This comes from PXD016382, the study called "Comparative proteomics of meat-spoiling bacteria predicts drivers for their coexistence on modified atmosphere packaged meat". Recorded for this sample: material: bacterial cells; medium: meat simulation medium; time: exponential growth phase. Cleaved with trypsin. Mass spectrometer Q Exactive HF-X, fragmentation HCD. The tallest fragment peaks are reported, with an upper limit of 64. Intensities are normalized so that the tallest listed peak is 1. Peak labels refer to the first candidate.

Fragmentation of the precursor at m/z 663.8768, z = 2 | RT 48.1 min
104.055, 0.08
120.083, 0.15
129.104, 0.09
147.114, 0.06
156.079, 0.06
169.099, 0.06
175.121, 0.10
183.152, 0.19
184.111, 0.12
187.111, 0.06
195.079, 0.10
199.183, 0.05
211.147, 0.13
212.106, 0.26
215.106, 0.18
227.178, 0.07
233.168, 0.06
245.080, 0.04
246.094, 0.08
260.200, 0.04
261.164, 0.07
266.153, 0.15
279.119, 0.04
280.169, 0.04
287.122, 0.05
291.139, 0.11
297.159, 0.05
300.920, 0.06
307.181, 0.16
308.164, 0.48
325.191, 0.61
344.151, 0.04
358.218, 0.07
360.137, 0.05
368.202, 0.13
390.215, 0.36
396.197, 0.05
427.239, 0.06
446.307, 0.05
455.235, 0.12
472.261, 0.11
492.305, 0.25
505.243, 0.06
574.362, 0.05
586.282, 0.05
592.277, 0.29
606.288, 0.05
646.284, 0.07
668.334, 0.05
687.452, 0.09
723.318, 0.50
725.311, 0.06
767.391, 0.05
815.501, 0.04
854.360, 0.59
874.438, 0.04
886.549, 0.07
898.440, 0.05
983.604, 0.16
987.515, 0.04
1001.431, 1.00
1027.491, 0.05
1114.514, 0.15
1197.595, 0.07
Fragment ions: 147.114 is y1 | 260.200 is y2 | 446.307 is y4 | 574.362 is y5 | 687.452 is y6 | 815.501 is y7 | 886.549 is y8 | 983.604 is y9 | 492.305 is y9 2+ | 215.106 is b2 | 344.151 is b3 | 129.104 is y1-H2O | 187.111 is a2
Assignment: VDEPAQLQSVLK [very likely]
Elemental formula: C58H99N15O20
Mass error: +15.0 ppm
Intensity explained: 14%
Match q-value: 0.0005
Source protein: Acetolactate synthase AlsS (CKN69_12080, A0A5F0MCT4)
Location: 510-521
Taxon: Carnobacterium divergens
Order taken from the database: V1-D2, S9-V10
Probably mixed in: NPIFMMSDSGAR (2+, m/z 663.31): 175.121 is y1 | 212.106 is b2 | 325.191 is b3 | 390.215 is y4 | 472.261 is b4 | 505.243 is y5 | 592.277 is y6 | 723.318 is y7 | 854.360 is y8 | 1001.431 is y9 | 1114.514 is y10